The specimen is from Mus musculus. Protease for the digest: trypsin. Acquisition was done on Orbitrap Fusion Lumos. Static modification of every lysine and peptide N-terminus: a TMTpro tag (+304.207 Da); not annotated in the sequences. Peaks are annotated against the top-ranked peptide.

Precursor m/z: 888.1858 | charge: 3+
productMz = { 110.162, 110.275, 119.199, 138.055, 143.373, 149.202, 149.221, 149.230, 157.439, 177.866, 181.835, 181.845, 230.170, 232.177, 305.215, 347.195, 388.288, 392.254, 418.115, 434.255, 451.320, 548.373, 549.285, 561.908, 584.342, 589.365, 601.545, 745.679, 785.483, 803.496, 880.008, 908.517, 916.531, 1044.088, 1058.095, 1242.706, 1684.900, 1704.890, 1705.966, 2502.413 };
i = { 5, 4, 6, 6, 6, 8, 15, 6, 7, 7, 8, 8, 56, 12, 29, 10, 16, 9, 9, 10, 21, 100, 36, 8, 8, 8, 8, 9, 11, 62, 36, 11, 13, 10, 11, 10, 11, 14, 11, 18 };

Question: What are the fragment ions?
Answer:
ion	m/z
whole tag	305.215
b1	434.255
y1	451.320
y2	548.373
b2	549.285
y5-H2O	785.483
y5	803.496
b7^2	880.008
b11^2	1058.095

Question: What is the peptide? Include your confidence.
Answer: EDSKKEETPGTPK
Assignment confidence: 99%